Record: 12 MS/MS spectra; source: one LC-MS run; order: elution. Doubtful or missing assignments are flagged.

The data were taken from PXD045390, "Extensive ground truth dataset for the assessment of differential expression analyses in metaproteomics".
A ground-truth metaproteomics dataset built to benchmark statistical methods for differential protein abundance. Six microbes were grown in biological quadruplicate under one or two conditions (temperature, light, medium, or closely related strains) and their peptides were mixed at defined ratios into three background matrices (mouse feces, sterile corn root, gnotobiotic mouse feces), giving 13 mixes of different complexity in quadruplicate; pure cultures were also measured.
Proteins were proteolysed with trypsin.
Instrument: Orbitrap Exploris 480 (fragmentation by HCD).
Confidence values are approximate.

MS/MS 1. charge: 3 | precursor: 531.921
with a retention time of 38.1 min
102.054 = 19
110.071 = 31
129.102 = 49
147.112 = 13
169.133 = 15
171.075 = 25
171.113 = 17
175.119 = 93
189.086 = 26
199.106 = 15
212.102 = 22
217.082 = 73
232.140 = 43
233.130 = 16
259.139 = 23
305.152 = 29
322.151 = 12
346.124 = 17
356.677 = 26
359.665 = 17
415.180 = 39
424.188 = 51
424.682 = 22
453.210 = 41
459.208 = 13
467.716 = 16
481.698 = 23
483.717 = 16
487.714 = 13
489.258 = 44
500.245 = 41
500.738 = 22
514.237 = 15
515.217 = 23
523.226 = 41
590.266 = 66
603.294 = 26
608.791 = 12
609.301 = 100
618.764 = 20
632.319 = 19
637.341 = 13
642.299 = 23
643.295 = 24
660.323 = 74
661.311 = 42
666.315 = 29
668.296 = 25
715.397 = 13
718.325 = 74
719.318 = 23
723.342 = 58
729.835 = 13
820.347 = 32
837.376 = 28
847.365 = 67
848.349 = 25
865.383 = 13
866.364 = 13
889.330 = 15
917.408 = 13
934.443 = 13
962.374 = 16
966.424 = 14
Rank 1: RFGQNGPNGGPN(-17.03)GPGGK
Probability: 0.70
Also possible: something else, probability 0.30
Fragment matches: 129.102 (y(1)-H2O); 147.112 (y(1)); 212.102 (int. GGP); 305.152 (y(7)++); 322.151 (b(6)-NH3++); 459.208 (y(11)-NH3++); 467.716 (y(11)++); 487.714 (y(12)-NH3++); 489.258 (b(4)); 590.266 (b(12)++); 603.294 (b(5)); 609.301 (y(7)); 642.299 (b(6)-H2O); 643.295 (b(6)-NH3); 660.323 (b(6)); 666.315 (y(8)); 719.318 (y(16)++); 723.342 (y(9)); 820.347 (y(10)-NH3); 837.376 (y(10)); 917.408 (y(11)-NH3); 934.443 (y(11))

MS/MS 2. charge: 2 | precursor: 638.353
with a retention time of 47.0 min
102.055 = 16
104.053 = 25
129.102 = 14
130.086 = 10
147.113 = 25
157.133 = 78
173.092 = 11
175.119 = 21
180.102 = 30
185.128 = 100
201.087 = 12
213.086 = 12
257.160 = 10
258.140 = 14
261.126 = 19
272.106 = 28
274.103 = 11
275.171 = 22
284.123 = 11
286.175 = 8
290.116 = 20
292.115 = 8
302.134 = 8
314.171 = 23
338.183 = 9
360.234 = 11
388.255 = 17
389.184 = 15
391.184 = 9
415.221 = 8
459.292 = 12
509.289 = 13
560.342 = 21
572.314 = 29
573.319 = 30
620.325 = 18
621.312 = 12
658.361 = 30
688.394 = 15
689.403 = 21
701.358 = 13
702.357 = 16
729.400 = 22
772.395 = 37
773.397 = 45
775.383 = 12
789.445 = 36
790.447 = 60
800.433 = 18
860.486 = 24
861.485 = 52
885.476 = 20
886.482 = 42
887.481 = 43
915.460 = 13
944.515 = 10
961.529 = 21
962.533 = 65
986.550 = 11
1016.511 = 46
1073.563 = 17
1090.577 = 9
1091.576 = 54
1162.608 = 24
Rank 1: LAETATQTAIQK isolated at M+1
Probability: 0.99
Also possible: none close
Calculated monoisotopic mass: 1273.6878 Da
Fragment matches: 102.055 (immonium E); 129.102 (y(1)-H2O); 130.086 (y(1)-NH3); 147.113 (y(1)); 157.133 (a(2)); 185.128 (b(2)); 257.160 (y(2)-H2O); 275.171 (y(2)); 284.123 (int. AET-H2O); 286.175 (a(3)); 302.134 (int. AET); 314.171 (b(3)); 388.255 (y(3)); 415.221 (b(4)); 459.292 (y(4)); 560.342 (y(5)); 688.394 (y(6)); 689.403 (y(6) isotope); 789.445 (y(7)); 790.447 (y(7) isotope); 860.486 (y(8)); 861.485 (y(8) isotope); 961.529 (y(9)); 962.533 (y(9) isotope); 1090.577 (y(10)); 1091.576 (y(10) isotope)

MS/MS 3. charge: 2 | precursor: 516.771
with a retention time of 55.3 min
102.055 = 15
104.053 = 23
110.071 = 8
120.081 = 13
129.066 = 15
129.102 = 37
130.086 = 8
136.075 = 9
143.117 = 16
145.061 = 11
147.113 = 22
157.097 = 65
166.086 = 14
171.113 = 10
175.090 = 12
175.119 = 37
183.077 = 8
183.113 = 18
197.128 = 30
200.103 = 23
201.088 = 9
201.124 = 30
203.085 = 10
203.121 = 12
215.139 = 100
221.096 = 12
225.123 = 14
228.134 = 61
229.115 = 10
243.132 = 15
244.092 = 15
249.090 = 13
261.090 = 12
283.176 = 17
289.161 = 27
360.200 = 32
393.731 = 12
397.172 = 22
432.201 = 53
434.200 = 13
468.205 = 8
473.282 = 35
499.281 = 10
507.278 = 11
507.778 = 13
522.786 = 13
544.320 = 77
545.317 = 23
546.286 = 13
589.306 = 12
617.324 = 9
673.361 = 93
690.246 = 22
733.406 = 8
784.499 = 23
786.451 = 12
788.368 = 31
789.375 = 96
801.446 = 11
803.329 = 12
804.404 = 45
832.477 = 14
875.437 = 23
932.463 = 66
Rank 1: VGAMEAIANR isolated at M+1
Probability: 0.99
Also possible: none close
Calculated monoisotopic mass: 1030.5230 Da | From protein: Aldo-keto reductase (RL0520, Q1MLZ0) | Species: Rhizobium johnstonii
Fragment matches: 102.055 (immonium E); 104.053 (immonium M); 129.102 (a(2)); 157.097 (b(2)); 175.119 (y(1)); 228.134 (b(3)); 289.161 (y(2)); 360.200 (y(3)); 473.282 (y(4)); 544.320 (y(5)); 673.361 (y(6)); 804.404 (y(7)); 875.437 (y(8)); 932.463 (y(9))

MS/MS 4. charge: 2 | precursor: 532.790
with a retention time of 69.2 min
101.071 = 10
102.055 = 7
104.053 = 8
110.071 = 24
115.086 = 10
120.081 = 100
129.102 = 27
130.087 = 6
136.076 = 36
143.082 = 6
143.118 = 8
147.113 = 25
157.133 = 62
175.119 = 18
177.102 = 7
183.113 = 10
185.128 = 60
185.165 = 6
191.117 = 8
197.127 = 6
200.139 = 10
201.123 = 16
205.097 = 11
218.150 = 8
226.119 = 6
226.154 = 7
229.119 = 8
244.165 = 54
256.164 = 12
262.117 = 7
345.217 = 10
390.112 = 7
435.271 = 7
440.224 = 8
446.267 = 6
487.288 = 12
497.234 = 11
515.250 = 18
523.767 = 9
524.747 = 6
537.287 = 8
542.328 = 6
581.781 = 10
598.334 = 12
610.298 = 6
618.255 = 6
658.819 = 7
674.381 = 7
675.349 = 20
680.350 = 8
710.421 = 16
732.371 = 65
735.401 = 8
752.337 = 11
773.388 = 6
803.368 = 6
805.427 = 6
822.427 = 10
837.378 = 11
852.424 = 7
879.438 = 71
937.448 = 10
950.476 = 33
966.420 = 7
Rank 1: IAFGGMAATPK isolated at M+1
Probability: 0.90
Also possible: none close
Calculated monoisotopic mass: 1062.5532 Da
Fragment matches: 104.053 (immonium M); 115.086 (int. AA-CO); 120.081 (immonium F); 129.102 (y(1)-H2O); 130.087 (y(1)-NH3); 143.082 (int. AA); 147.113 (y(1)); 157.133 (a(2)); 177.102 (int. FG-CO); 185.128 (b(2)); 205.097 (int. FG); 226.154 (y(2)-H2O); 244.165 (y(2)); 262.117 (int. FGG); 345.217 (y(3)); 440.224 (y(9)++); 487.288 (y(5)); 523.767 (parent-NH3++); 675.349 (y(7)); 732.371 (y(8)); 879.438 (y(9)); 950.476 (y(10))

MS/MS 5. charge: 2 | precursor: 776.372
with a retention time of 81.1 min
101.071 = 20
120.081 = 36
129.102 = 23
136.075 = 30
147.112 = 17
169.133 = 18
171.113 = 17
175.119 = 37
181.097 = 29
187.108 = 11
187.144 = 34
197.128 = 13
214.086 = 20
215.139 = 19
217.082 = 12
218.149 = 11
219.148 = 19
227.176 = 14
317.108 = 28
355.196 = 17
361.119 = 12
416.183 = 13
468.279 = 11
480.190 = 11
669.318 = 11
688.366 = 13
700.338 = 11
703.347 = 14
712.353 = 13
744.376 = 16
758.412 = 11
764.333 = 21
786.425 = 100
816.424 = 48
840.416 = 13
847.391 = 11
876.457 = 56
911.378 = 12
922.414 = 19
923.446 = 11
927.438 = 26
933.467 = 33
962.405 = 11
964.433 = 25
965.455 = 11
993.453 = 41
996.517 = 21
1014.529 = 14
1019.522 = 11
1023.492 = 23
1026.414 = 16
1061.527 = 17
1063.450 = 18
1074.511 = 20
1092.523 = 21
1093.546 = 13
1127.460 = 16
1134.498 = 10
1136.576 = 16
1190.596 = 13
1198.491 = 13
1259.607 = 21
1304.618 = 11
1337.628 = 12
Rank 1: VFDQGAM(+15.99)PGPVNFR isolated at M+1
Probability: 0.65
Also possible: SNDVIM(+15.99)PQYALER, probability 0.10; something else, probability 0.25
The fragments do not clearly separate these candidates.
Fragment matches for the first candidate: 101.071 (immonium Q); 120.081 (immonium F); 175.119 (y(1)); 219.148 (a(2)); 786.425 (y(7)); 933.467 (y(8)); 1061.527 (y(10)); 1304.618 (y(12))

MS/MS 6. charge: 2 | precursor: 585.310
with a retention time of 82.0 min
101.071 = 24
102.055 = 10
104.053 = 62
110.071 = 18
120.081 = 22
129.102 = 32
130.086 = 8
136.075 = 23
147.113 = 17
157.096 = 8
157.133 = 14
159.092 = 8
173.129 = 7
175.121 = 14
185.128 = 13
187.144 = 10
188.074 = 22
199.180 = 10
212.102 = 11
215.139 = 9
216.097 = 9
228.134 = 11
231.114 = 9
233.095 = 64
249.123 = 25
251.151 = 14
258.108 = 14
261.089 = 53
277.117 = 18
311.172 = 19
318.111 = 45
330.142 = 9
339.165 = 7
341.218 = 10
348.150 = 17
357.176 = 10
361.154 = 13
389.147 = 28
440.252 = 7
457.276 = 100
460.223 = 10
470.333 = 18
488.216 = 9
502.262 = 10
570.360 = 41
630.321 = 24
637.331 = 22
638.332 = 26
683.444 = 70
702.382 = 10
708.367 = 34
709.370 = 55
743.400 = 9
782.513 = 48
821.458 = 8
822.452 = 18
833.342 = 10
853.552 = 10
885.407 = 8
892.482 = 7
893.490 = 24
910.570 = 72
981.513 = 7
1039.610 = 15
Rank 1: EFAIAGGASAFK isolated at M+1
Probability: 0.70
Also possible: something else, probability 0.30
Fragment matches: 102.055 (a(1)); 120.081 (immonium F); 129.102 (y(1)-H2O); 130.086 (y(1)-NH3); 147.113 (y(1)); 249.123 (a(2)); 277.117 (b(2)); 330.142 (b(3)-H2O); 348.150 (b(3)); 637.331 (y(7)); 638.332 (y(7) isotope); 708.367 (y(8)); 709.370 (y(8) isotope); 821.458 (y(9)); 892.482 (y(10)); 893.490 (y(10) isotope)

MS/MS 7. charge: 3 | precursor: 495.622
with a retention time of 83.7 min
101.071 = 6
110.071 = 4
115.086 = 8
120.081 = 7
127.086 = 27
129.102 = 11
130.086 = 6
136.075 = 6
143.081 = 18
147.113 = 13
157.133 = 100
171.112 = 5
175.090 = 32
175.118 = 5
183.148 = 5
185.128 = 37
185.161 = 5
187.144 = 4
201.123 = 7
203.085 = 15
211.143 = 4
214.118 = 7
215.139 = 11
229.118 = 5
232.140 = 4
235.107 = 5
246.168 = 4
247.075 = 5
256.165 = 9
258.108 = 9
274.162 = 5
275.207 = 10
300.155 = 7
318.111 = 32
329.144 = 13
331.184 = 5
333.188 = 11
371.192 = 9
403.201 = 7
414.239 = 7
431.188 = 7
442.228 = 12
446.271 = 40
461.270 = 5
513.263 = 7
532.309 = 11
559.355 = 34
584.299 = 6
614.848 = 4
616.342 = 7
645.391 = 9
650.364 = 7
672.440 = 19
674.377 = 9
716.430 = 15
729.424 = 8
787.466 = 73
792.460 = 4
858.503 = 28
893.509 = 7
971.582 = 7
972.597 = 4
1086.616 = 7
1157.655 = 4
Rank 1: AIAAADLAAAIAADKK isolated at M+1
Probability: 0.99
Also possible: none close
Calculated monoisotopic mass: 1482.8406 Da
Fragment matches: 115.086 (int. AA-CO); 129.102 (y(1)-H2O); 130.086 (y(1)-NH3); 143.081 (int. AA); 147.113 (y(1)); 157.133 (a(2)); 185.128 (b(2)); 201.123 (int. DL-CO); 214.118 (int. AAA); 229.118 (int. DL); 256.165 (b(3)); 258.108 (int. AAD); 275.207 (y(2)); 300.155 (int. ADL); 329.144 (int. AAAD); 371.192 (int. AADL); 461.270 (y(4)); 513.263 (b(6)); 532.309 (y(5)); 614.848 (y(13)++); 645.391 (y(6)); 650.364 (y(14)++); 716.430 (y(7)); 787.466 (y(8)); 858.503 (y(9)); 971.582 (y(10)); 1086.616 (y(11)); 1157.655 (y(12))

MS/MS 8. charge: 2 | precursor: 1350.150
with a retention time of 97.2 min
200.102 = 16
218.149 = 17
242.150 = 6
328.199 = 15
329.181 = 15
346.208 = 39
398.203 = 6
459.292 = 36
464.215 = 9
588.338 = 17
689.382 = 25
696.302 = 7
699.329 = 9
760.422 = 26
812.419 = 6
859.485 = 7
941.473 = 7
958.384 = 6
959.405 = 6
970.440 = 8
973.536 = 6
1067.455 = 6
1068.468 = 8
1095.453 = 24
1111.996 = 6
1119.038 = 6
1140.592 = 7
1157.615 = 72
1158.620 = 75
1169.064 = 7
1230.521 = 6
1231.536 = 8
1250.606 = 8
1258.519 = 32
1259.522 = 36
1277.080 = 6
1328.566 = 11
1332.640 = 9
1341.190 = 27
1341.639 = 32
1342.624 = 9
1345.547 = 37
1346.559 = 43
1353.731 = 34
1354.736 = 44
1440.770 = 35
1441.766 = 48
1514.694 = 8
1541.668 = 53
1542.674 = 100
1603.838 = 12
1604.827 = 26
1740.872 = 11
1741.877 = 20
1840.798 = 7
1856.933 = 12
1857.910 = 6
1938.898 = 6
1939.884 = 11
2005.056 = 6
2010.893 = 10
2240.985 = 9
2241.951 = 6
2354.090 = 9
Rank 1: AQYTMTFDHYSPVPSNVATEIQAK isolated at M+1
Probability: 0.80
Also possible: AQYTMTFDHYSPVPSN(+0.98)VATEIQAK, probability 0.20
Deamidation and a 13C precursor both add about 1 Da.
Fragment matches for the first candidate: 200.102 (b(2)); 218.149 (y(2)); 242.150 (int. IQ); 328.199 (y(3)-H2O); 329.181 (y(3)-NH3); 346.208 (y(3)); 398.203 (int. VPSN); 459.292 (y(4)); 464.215 (b(4)); 588.338 (y(5)); 689.382 (y(6)); 696.302 (b(6)); 760.422 (y(7)); 859.485 (y(8)); 958.384 (b(8)); 973.536 (y(9)); 1067.455 (a(9)); 1095.453 (b(9)); 1111.996 (b(20)-NH3++); 1140.592 (y(11)-NH3); 1157.615 (y(11)); 1158.620 (y(11) isotope); 1230.521 (a(10)); 1258.519 (b(10)); 1259.522 (b(10) isotope); 1345.547 (b(11)); 1346.559 (b(11) isotope); 1353.731 (y(13)); 1354.736 (y(13) isotope); 1440.770 (y(14)); 1441.766 (y(14) isotope); 1541.668 (b(13)); 1542.674 (b(13) isotope); 1603.838 (y(15)); 1740.872 (y(16)); 1741.877 (y(16) isotope)

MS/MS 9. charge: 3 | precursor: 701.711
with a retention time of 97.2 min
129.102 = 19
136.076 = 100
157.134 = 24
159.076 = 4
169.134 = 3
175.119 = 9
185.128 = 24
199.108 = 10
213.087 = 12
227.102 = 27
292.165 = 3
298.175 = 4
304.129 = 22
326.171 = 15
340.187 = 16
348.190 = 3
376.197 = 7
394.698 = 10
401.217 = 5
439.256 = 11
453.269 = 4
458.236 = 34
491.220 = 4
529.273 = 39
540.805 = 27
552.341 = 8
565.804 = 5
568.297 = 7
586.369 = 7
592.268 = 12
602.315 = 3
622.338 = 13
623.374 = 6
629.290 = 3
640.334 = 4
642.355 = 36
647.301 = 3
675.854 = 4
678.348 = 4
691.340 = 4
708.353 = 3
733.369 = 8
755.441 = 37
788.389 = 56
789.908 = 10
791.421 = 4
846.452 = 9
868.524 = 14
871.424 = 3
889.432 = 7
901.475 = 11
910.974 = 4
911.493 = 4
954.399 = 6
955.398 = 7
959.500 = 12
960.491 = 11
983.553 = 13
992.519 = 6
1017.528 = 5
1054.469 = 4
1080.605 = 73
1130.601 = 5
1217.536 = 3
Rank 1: IAPEILDGTYKLPVTDGSGR isolated at M+1
Probability: 0.99
Also possible: none close
Calculated monoisotopic mass: 2101.1055 Da
Fragment matches: 136.076 (immonium Y); 157.134 (a(2)); 175.119 (y(1)); 185.128 (b(2)); 298.175 (int. PVT); 340.187 (int. PEI); 376.197 (y(4)); 394.698 (y(8)++); 453.269 (int. PEIL); 491.220 (y(5)); 568.297 (int. PEILD); 592.268 (y(6)); 675.854 (y(13)++); 691.340 (y(7)); 733.369 (y(14)++); 788.389 (y(8)); 789.908 (y(15)++); 846.452 (y(16)++); 901.475 (y(9)); 910.974 (y(17)++); 959.500 (y(18)++)

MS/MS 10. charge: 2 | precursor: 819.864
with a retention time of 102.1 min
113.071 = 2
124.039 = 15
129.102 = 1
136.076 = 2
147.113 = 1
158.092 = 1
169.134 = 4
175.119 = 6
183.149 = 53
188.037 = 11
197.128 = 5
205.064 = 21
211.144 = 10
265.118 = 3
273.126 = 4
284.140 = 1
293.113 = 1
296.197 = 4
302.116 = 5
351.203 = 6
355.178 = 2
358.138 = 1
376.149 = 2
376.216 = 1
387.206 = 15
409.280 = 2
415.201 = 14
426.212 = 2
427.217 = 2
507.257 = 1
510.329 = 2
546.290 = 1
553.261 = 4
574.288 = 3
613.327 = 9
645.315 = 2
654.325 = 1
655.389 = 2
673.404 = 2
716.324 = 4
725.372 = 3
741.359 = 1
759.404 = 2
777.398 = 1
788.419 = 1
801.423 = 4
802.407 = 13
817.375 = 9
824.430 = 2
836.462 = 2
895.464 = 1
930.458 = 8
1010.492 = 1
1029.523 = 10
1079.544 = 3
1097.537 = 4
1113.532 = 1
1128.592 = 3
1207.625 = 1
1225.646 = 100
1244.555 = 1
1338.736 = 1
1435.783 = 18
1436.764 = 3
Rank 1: EYTM(+15.99)SDAVAFMTGAK isolated at M+1
Probability: 0.90
Also possible: none close
Calculated monoisotopic mass: 1636.7113 Da
Fragment matches: 129.102 (y(1)-H2O); 136.076 (immonium Y); 147.113 (y(1)); 265.118 (a(2)); 293.113 (b(2)); 376.149 (b(3)-H2O); 376.216 (y(4)); 507.257 (y(5)); 654.325 (y(6)); 725.372 (y(7)); 824.430 (y(8)); 895.464 (y(9)); 1010.492 (y(10)); 1097.537 (y(11)); 1244.555 (y(12))

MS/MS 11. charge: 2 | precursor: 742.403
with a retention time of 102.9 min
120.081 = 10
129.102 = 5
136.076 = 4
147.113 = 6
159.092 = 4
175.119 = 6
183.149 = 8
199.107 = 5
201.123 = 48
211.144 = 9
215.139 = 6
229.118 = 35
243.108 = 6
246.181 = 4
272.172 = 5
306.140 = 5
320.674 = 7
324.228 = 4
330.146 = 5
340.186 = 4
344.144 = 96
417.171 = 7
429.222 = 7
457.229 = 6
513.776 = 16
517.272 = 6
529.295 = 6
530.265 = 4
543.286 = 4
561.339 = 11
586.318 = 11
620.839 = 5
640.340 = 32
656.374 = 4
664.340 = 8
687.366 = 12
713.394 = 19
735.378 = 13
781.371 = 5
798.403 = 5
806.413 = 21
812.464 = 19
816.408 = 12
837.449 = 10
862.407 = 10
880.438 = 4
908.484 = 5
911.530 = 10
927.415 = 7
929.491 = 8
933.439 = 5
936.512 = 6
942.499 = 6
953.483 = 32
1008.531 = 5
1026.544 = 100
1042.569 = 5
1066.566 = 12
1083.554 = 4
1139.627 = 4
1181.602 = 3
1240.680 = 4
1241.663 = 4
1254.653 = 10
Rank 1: ELPTMVVGGVEVPR isolated at M+1
Probability: 0.90
Also possible: none close
Calculated monoisotopic mass: 1481.7912 Da
Fragment matches: 175.119 (y(1)); 215.139 (a(2)); 272.172 (y(2)); 340.186 (b(3)); 620.839 (y(12)++); 656.374 (y(6)); 713.394 (y(7)); 812.464 (y(8)); 911.530 (y(9)); 1042.569 (y(10)); 1240.680 (y(12))

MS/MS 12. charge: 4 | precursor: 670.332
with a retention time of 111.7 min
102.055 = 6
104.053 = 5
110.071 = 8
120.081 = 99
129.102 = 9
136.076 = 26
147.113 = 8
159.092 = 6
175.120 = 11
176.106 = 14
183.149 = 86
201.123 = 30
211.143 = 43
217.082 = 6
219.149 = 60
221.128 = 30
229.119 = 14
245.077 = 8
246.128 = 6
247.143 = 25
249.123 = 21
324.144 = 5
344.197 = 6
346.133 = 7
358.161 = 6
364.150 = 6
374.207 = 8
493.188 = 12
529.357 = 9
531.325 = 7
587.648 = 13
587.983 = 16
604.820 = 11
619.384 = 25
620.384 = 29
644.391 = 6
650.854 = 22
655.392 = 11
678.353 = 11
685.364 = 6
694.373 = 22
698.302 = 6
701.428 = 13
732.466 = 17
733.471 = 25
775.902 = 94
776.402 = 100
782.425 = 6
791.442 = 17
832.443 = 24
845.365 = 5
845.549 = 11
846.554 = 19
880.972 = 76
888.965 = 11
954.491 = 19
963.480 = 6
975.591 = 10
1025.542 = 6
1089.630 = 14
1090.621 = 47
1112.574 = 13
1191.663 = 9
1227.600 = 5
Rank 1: DLYWWHPLVSGDPETVHAAGISAR isolated at M+1
Probability: 0.40
Also possible: something else, probability 0.60
Fragment matches: 102.055 (immonium E); 110.071 (immonium H); 136.076 (immonium Y); 159.092 (immonium W); 175.120 (y(1)); 201.123 (a(2)); 229.119 (b(2)); 604.820 (y(12)++); 782.425 (y(8)); 888.965 (y(18)++)